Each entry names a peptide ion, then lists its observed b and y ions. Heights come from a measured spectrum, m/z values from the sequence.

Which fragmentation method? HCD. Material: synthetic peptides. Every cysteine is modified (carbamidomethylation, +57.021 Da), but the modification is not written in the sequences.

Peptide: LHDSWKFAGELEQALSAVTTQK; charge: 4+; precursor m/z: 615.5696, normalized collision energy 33
1413.680/38 <b12>
1284.637/25 <b11>
1171.553/46 <b10>
985.489/38 <b8>
918.525/84 <y9>
914.452/20 <b7>
863.433/27 <b15^2>
847.488/186 <y8>
806.891/300 <b14^2>
771.373/428 <b13^2>
767.383/49 <b6>
734.404/999 <y7>
707.344/373 <b12^2>
647.372/332 <y6>
642.822/279 <b11^2>
639.289/73 <b5>
604.969/33 <b16^3>
586.280/217 <b10^2>
576.335/350 <y5>
538.263/27 <b14^3>
493.248/18 <b8^2>
477.267/357 <y4>
453.209/44 <b4>
384.195/12 <b6^2>
376.219/147 <y3>
367.706/21 <y7^2>
366.177/76 <b3>
324.190/15 <y6^2>
288.671/18 <y5^2>
275.171/72 <y2>
251.150/240 <b2>
147.113/49 <y1>

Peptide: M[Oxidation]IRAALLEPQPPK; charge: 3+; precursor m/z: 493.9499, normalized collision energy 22
921.540/7 <y8>
914.513/190 <b8>
808.456/108 <y7>
785.470/336 <b7>
695.372/261 <y6>
672.386/705 <b6>
666.904/4 <y12^2>
610.362/14 <y11^2>
570.316/13 <b10^2>
566.330/999 <y5>
559.302/194 <b5>
506.286/6 <b9^2>
469.277/14 <y4>
461.274/9 <y8^2>
457.760/216 <b8^2>
404.732/41 <y7^2>
393.239/194 <b7^2>
348.190/16 <y6^2>
341.218/396 <y3>
336.697/138 <b6^2>
283.668/372 <y5^2>
280.155/47 <b5^2>
261.127/7 <b2>
244.166/18 <y2>
171.113/3 <y3^2>
147.113/16 <y1>

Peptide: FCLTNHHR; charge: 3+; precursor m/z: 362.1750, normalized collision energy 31
777.411/109 <y6>
664.327/999 <y5>
563.280/481 <y4>
469.225/99 <y7^2>
449.237/411 <y3>
389.209/136 <y6^2>
332.667/299 <y5^2>
312.178/638 <y2>
308.106/102 <b2>
282.143/122 <y4^2>
225.122/188 <y3^2>
175.119/777 <y1>

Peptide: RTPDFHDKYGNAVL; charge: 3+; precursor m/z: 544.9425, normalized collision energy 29
997.485/12 <b8>
879.457/33 <y8>
869.390/68 <b7>
764.430/9 <y7>
754.363/45 <b6>
751.363/210 <b13^2>
701.829/999 <b12^2>
688.336/100 <y12^2>
666.310/115 <b11^2>
617.304/101 <b5>
609.289/41 <b10^2>
582.296/58 <y10^2>
580.778/46 <b9^2>
508.762/25 <y9^2>
499.246/34 <b8^2>
470.236/503 <b4>
435.199/55 <b7^2>
377.685/47 <b6^2>
258.156/22 <b2>
231.170/104 <y2>
132.102/181 <y1>

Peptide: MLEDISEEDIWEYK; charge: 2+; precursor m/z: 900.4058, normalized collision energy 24
1555.680/267 <y12>
1490.635/24 <b12>
1426.637/267 <y11>
1361.593/23 <b11>
1311.610/148 <y10>
1198.526/999 <y9>
1175.514/39 <b10>
1111.494/216 <y8>
1062.430/54 <b9>
982.452/164 <y7>
947.403/15 <b8>
853.409/98 <y6>
834.886/43 <y13^2>
778.344/41 <y12^2>
738.382/69 <y5>
689.317/36 <b6>
625.298/206 <y4>
602.285/147 <b5>
489.201/377 <b4>
439.219/87 <y3>
374.174/116 <b3>
310.176/119 <y2>
245.132/360 <b2>
147.113/54 <y1>